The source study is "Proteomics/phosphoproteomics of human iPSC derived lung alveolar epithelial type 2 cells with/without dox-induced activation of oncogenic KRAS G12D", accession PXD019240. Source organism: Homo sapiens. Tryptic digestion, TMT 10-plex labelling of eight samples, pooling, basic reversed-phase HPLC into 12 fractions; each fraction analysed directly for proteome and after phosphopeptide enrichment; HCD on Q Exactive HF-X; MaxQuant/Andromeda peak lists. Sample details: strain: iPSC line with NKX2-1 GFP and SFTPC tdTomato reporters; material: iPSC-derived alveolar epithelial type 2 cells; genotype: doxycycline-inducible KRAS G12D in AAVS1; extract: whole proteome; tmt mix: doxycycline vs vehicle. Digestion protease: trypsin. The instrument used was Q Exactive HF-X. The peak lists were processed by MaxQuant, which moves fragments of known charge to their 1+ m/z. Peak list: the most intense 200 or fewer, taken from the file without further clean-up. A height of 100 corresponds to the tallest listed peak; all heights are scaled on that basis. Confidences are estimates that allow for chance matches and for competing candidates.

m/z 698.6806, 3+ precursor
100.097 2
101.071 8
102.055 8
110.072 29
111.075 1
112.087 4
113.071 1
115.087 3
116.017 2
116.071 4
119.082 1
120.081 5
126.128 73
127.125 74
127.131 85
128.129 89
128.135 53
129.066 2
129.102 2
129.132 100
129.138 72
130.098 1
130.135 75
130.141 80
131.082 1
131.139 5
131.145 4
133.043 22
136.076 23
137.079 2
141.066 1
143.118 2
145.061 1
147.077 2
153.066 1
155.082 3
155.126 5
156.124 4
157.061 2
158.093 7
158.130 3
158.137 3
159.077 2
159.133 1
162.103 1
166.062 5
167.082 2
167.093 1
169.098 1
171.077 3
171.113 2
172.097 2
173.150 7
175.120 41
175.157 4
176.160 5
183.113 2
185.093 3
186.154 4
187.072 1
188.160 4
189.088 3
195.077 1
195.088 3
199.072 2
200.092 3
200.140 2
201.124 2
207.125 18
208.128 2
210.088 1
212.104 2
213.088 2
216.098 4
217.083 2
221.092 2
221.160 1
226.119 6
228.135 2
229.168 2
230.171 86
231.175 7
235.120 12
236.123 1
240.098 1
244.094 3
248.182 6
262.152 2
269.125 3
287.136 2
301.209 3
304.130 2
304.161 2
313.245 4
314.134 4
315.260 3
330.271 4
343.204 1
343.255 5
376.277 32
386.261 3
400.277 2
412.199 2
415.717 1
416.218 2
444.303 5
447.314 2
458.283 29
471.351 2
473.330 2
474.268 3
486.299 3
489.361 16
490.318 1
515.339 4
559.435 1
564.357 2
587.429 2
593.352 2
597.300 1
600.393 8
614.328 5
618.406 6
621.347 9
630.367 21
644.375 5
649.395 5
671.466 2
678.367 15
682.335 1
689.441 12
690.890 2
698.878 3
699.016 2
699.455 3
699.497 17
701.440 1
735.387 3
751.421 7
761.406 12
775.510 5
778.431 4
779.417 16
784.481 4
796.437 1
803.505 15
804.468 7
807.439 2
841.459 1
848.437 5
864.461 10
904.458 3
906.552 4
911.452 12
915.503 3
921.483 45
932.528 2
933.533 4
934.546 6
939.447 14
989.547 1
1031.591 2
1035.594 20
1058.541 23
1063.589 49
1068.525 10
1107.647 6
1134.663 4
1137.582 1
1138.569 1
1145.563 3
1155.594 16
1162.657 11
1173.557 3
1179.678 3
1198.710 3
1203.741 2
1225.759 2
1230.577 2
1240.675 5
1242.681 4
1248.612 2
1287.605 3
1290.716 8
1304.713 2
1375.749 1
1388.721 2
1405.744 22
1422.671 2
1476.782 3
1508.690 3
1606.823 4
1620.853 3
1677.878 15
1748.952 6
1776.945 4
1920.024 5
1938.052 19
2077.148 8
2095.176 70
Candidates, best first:
#1 (tmt)-K(succ)YGTC(cam)PHGGYGLGLER | fairly high, 90%
Chemical formula: C89[13C]4H141N24[15N]O28S
Precursor error: -0.2 ppm
Cleavages seen: 13 of 15
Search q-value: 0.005
Organism: Homo sapiens
Observed mass: 2093.020 Da
Assigned peaks: 129.132 (reporter ion), 128.129 (reporter ion), 230.171 (intact tag), 127.131 (reporter ion), 130.141 (reporter ion), 130.135 (reporter ion), 127.125 (reporter ion), 126.128 (reporter ion), 129.138 (reporter ion), 128.135 (reporter ion), 921.483 (y9), 175.120 (y1), 458.283 (b1), 110.072 (immonium H), 1058.541 (y10), 136.076 (immonium Y), 133.043 (immonium C(cam)), 1155.594 (y11), 779.417 (b4), 678.367 (b3), 939.447 (b5), 911.452 (a5), 761.406 (b4-18), 864.461 (y8), 621.347 (b2), 102.055 (immonium E), 751.421 (a4), 158.093 (y1-17), 231.175 (intact tag 13C), 131.139 (reporter ion), 644.375 (y6), 112.087 (immonium R-17), 131.145 (reporter ion), 904.458 (y9-17), 1173.557 (b7), 1145.563 (a7), 1287.605 (b9), 474.268 (y4), 1230.577 (b8), 228.135 (internal-GLG), 807.439 (y7), 304.161 (y2), 137.079 (immonium Y 13C), 287.136 (y2-17), 593.352 (a2), 111.075 (immonium H 13C), 1137.582 (y11-18), 1138.569 (y11-17)